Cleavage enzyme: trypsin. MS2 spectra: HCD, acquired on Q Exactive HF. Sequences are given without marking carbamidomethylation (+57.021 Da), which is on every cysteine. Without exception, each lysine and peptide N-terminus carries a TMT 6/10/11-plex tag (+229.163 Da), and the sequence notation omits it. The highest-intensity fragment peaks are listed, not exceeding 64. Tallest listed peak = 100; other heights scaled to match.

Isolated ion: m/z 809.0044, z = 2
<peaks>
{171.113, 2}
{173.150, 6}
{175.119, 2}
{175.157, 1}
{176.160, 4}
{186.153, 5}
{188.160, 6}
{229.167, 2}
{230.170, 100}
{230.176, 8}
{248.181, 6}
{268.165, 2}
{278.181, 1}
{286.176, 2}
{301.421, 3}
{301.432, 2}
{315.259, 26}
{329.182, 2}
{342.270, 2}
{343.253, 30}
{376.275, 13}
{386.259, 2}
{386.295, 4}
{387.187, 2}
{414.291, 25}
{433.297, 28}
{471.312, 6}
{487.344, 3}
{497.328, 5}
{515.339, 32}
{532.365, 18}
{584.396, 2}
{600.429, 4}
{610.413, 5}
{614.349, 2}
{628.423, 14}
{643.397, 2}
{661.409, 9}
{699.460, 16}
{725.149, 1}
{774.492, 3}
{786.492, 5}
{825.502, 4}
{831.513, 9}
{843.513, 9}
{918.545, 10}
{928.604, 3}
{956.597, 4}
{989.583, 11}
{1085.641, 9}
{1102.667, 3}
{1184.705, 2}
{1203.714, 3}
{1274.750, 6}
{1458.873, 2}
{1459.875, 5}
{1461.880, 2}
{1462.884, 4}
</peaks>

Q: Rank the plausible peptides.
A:
1) IATLASGLEVGK | very high, 99%

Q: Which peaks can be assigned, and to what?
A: int GL at 171.113, cleaved tag at 230.170, int ATL-H2O at 268.165, int ATL at 286.176, a1 at 315.259, int LASG at 329.182, b1 at 343.253, y1 at 376.275, a2 at 386.295, int SGLE at 387.187, b2 at 414.291, y2 at 433.297, a3 at 487.344, b3-H2O at 497.328, b3 at 515.339, y3 at 532.365, a4 at 600.429, b4-H2O at 610.413, b4 at 628.423, y4-H2O at 643.397, y4 at 661.409, b5 at 699.460, y5 at 774.492, b6 at 786.492, b7-H2O at 825.502, y6 at 831.513, b7 at 843.513, y7 at 918.545, a8 at 928.604, b8 at 956.597, y8 at 989.583, b9 at 1085.641, y9 at 1102.667, b10 at 1184.705, y10 at 1203.714, y11 at 1274.750

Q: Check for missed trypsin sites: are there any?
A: Count: 0.